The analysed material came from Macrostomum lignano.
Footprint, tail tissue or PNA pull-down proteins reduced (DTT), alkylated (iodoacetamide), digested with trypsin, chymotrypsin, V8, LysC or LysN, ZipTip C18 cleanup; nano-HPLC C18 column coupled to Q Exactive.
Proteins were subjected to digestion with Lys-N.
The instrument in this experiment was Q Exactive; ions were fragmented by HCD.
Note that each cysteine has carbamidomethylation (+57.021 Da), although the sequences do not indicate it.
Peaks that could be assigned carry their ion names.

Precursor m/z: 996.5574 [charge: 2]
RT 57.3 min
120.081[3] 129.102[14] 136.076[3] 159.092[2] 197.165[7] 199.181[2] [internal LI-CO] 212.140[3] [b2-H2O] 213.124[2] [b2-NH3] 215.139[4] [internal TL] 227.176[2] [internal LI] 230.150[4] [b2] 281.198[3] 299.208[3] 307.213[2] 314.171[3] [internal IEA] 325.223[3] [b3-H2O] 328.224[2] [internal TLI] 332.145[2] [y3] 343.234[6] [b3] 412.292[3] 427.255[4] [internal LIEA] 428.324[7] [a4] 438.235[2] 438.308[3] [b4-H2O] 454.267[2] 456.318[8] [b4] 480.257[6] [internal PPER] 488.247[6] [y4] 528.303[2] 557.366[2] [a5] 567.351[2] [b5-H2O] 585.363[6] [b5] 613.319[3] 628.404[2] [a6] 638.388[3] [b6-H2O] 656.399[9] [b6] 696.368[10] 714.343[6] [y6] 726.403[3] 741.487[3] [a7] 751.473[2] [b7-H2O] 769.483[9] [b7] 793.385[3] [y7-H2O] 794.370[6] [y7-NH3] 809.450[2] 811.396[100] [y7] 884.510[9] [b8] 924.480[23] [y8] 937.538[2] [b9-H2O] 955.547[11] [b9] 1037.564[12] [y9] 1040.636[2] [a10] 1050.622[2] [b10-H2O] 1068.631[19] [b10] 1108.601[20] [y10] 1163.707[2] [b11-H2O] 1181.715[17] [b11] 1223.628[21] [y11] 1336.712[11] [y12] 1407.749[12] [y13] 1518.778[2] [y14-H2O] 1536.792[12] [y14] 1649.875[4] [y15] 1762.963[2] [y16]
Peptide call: KTLIEALDAIIPPERPTD
Probability: 0.99
Error: +3.2 ppm
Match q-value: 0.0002
Neutral mass: 1991.100 Da
Order not shown by the fragments: K1-T2, P13-E14, P16-D18